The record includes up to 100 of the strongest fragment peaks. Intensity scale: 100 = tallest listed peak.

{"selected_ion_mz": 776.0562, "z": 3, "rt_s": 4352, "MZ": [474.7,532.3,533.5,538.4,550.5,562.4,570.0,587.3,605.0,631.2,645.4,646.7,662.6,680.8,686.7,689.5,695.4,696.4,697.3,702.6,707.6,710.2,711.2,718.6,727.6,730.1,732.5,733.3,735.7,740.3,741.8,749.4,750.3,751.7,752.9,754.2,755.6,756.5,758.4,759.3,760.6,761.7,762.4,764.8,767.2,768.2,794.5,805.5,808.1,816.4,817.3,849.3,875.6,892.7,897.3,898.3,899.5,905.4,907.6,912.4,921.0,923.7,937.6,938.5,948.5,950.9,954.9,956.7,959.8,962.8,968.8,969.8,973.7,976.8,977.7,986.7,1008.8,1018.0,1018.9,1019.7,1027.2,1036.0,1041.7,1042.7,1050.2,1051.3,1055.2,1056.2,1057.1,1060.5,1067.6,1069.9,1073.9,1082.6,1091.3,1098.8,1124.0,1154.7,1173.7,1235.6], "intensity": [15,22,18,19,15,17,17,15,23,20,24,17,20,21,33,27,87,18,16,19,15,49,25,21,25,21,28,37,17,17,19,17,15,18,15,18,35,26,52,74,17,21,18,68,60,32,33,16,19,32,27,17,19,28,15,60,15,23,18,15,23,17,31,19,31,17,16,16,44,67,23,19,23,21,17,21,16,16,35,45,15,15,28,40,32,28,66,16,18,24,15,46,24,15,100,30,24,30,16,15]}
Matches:
  ILNRYDVEGISE[Methyl]EVYENAAK: uncertain, 60%
  ILNRYDVEGISEE[Methyl]VYENAAK: outside chance, 25%
Positional isomers that this scan does not fully resolve.
Neutral mass: 2325.147 Da
Assignments (top candidate):
532.3	y5
695.4	y6
794.5	y7
662.6	y12²⁺
1060.5	b9
1173.7	b10
587.3	b10²⁺
702.6	b12²⁺
767.2	b13²⁺
816.4	b14²⁺
898.3	b15²⁺
962.8	b16²⁺
1019.7	b17²⁺
1055.2	b18²⁺
696.4	y6 isotope

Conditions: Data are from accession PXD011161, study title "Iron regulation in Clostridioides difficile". Source organism: Clostridioides difficile 050-P50-2011. Sample details: material: cells (cytoplasmic proteome); genotype: wild type; treatment: low iron; dose: 0.2 µM iron; time: exponential growth phase; medium: Clostridium difficile minimal medium (CDMM). Digestion: trypsin. The instrument was LTQ Orbitrap Elite, and the fragmentation method was CID. Fragment tolerance: 0.5 m/z.